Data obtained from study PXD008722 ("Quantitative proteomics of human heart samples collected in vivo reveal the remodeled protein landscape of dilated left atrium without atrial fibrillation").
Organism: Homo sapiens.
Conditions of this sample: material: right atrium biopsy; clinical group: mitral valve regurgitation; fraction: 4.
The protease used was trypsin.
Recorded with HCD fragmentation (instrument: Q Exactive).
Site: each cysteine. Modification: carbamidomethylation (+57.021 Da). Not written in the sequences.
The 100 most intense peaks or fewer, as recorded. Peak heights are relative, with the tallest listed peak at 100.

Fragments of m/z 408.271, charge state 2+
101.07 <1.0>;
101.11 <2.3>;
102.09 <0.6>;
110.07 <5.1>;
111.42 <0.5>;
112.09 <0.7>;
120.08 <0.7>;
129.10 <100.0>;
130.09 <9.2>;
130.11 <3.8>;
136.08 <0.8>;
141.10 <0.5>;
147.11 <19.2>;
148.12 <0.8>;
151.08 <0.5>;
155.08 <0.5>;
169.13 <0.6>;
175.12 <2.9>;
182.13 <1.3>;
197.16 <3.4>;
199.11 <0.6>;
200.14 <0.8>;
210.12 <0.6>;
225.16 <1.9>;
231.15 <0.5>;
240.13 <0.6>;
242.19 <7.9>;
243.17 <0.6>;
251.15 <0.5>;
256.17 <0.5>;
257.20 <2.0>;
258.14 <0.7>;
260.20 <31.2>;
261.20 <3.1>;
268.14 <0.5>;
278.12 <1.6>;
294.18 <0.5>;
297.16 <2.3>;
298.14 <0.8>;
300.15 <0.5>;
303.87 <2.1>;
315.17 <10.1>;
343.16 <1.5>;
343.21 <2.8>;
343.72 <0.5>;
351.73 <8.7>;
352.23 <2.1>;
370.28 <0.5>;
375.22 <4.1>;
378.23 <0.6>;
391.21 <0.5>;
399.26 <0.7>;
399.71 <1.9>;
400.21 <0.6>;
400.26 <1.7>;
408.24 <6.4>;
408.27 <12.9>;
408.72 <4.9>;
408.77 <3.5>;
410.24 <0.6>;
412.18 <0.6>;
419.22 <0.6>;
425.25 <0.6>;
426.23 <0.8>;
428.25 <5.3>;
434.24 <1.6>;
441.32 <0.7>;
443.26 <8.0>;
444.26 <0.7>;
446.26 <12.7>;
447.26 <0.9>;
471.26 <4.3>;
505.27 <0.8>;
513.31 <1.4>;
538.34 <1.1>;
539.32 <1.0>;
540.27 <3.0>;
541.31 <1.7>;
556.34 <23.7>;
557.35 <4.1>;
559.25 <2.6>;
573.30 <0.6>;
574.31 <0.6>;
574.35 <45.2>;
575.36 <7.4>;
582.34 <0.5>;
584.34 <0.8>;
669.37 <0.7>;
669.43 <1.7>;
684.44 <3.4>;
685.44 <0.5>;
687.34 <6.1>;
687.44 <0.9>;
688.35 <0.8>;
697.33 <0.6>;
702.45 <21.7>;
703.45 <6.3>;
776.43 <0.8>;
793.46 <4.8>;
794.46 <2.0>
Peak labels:
  147.11 y1 +K
  260.20 y2 +L
  375.22 y3 +D
  446.26 y4 +A
  574.35 y5 +K
  702.45 y6 +K
  351.73 y6²⁺
  242.19 b2 +IK
  370.28 b3 +K
  441.32 b4 +A
  556.34 b5 +D
  669.43 b6 +L
  129.10 y1-H2O
  130.09 y1-NH3
  243.17 y2-NH3
  428.25 y4-H2O
  684.44 y6-H2O
  343.21 y6-NH3²⁺
  225.16 b2-NH3
  538.34 b5-H2O
  539.32 b5-NH3
  399.26 precursor-H2O²⁺
  408.27 precursor²⁺
  200.14 int(KA)
  257.20 int(KK)
  300.15 int(ADL)
  315.17 int(KAD)
  443.26 int(KKAD)
  101.11 immonium K
  130.11 y1-H2O 13C
  148.12 y1 13C
  261.20 y2 13C
  343.72 y6-NH3²⁺ 13C
  352.23 y6²⁺ 13C
  408.77 precursor²⁺ 13C
  444.26 int(KKAD) 13C
  447.26 y4 13C
  557.35 b5 13C
  575.36 y5 13C
  685.44 y6-H2O 13C
  703.45 y6 13C
Interpretation: IKKADLK
Conf.: 99%
Lower-ranked matches: none
Chemical formula: C37H70N10O10
Calculated mass: 814.5276 Da
Share of listed intensity explained: 81%
Backbone bonds with an ion: 6 of 6
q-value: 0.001
Protein's organism: Homo sapiens
Neutral mass: 814.527 Da
Stretches of unproven order: none